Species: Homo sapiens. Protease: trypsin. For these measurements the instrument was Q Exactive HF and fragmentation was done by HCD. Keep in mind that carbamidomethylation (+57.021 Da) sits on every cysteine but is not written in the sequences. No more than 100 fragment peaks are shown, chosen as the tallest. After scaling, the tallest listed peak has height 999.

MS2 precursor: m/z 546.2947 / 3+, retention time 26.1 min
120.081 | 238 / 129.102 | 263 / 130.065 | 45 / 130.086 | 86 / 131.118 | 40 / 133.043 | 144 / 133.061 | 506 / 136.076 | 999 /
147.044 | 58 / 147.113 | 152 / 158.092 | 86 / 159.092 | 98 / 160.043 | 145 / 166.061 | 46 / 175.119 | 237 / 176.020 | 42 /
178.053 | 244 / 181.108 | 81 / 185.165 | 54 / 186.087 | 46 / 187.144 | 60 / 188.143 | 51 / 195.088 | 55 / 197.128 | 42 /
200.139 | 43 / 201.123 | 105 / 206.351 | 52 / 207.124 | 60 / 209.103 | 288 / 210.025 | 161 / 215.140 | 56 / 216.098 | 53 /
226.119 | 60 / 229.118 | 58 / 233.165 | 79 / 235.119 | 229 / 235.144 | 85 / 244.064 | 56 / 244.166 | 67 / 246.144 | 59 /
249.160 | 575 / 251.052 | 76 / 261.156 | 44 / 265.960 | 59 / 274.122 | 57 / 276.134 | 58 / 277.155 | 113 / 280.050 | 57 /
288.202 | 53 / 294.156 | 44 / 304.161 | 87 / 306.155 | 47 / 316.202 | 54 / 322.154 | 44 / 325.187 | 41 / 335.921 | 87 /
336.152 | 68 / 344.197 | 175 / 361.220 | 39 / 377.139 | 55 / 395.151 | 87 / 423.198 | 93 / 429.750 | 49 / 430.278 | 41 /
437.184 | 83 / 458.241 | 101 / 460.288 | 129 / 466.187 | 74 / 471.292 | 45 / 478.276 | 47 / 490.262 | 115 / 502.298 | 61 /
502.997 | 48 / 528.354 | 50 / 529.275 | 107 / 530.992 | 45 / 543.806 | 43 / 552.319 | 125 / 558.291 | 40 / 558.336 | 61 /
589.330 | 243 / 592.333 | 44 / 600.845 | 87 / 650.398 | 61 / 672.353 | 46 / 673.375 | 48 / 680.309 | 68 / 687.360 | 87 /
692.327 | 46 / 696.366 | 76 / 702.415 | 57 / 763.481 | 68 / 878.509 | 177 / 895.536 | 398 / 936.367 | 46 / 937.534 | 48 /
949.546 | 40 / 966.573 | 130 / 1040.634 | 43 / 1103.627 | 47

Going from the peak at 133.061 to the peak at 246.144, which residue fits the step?
They sit 113.083 apart, and that matches leucine or isoleucine (L/I) (residue mass 113.084).

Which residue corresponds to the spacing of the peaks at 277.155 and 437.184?
The step is 160.029; cysteine (C) with carbamidomethylation has residue mass 160.031 and matches it.

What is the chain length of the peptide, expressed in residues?
Peptide length = 14 residues.

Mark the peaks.
133.061: y1
246.144: y2
895.536: y8
966.573: y9
1103.627: y10
552.319: y10^2
600.845: y11^2
277.155: b2
437.184: b3
336.152: b5^2
696.366: b12^2
229.118: y2-NH3
878.509: y8-NH3
949.546: y9-NH3
543.806: y10-NH3^2
592.333: y11-NH3^2
672.353: y12-NH3^2
687.360: b12-H2O^2
249.160: a2
306.155: PHA internal
395.151: CPH internal
466.187: CPHA internal
650.398: PVRPVT internal
133.043: Imm-C(cam)
136.076: Imm-Y

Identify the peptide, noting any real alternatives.
YICPHAPVRPVTLN 99%

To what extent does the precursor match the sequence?
Computed m/z 546.2925, giving +4.1 ppm error.